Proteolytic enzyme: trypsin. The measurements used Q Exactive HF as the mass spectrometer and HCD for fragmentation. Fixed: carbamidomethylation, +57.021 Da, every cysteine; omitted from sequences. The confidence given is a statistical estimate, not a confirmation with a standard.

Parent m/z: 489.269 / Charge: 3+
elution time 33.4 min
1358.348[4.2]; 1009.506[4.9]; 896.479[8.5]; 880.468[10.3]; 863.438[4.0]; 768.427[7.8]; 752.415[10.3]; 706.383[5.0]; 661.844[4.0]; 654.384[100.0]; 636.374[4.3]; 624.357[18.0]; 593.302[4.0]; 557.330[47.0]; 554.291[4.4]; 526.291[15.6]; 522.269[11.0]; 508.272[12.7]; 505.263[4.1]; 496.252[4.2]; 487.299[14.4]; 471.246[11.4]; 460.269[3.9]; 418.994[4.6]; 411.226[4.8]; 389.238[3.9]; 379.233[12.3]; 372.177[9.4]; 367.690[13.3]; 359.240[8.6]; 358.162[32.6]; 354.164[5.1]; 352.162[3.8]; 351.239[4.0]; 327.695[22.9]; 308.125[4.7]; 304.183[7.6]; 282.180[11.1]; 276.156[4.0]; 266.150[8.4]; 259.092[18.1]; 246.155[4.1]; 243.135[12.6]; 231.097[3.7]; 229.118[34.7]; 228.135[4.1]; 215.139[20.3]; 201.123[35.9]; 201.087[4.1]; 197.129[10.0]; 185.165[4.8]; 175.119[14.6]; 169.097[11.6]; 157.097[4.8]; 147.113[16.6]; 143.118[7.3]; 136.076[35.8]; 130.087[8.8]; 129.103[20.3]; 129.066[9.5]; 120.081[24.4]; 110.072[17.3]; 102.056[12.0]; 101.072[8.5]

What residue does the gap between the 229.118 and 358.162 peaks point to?
For a gap of 129.044, the match is glutamate (E), with residue mass 129.043.

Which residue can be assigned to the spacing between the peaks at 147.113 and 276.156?
The gap amounts to 129.043; the matching residue is glutamate (E) at residue mass 129.043.

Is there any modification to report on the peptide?
None.

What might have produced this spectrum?
VEEIVGANPPALEK (almost certain)

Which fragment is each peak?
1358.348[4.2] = ?; 1009.506[4.9] = ?; 896.479[8.5] = y9; 880.468[10.3] = ?; 863.438[4.0] = ?; 768.427[7.8] = y7; 752.415[10.3] = ?; 706.383[5.0] = ?; 661.844[4.0] = ?; 654.384[100.0] = y6; 636.374[4.3] = y6-H2O; 624.357[18.0] = ?; 593.302[4.0] = ?; 557.330[47.0] = y5; 554.291[4.4] = ?; 526.291[15.6] = ?; 522.269[11.0] = ?; 508.272[12.7] = ?; 505.263[4.1] = ?; 496.252[4.2] = ?; 487.299[14.4] = ?; 471.246[11.4] = b4; 460.269[3.9] = ?; 418.994[4.6] = ?; 411.226[4.8] = y8-H2O^2; 389.238[3.9] = y3; 379.233[12.3] = internal PPAL; 372.177[9.4] = internal EEI; 367.690[13.3] = ?; 359.240[8.6] = ?; 358.162[32.6] = b3; 354.164[5.1] = internal EEI-H2O; 352.162[3.8] = ?; 351.239[4.0] = ?; 327.695[22.9] = y6^2; 308.125[4.7] = ?; 304.183[7.6] = ?; 282.180[11.1] = internal PAL; 276.156[4.0] = y2; 266.150[8.4] = internal PPA; 259.092[18.1] = internal EE; 246.155[4.1] = ?; 243.135[12.6] = internal EI; 231.097[3.7] = internal EE-CO; 229.118[34.7] = b2; 228.135[4.1] = internal VGA; 215.139[20.3] = internal EI-CO; 201.123[35.9] = a2; 201.087[4.1] = ?; 197.129[10.0] = ?; 185.165[4.8] = ?; 175.119[14.6] = ?; 169.097[11.6] = internal PA; 157.097[4.8] = internal VG; 147.113[16.6] = y1; 143.118[7.3] = ?; 136.076[35.8] = ?; 130.087[8.8] = y1-NH3; 129.103[20.3] = y1-H2O; 129.066[9.5] = internal GA; 120.081[24.4] = ?; 110.072[17.3] = ?; 102.056[12.0] = E immonium; 101.072[8.5] = internal GA-CO

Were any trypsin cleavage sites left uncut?
No.

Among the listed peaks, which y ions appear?
y1, y2, y3, y5, y6, y7 and y9.

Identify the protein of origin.
Thioredoxin domain-containing protein (BJF96_g6890, A0A2J8CVA9), residues 98 to 111.

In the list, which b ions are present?
b2, b3 and b4.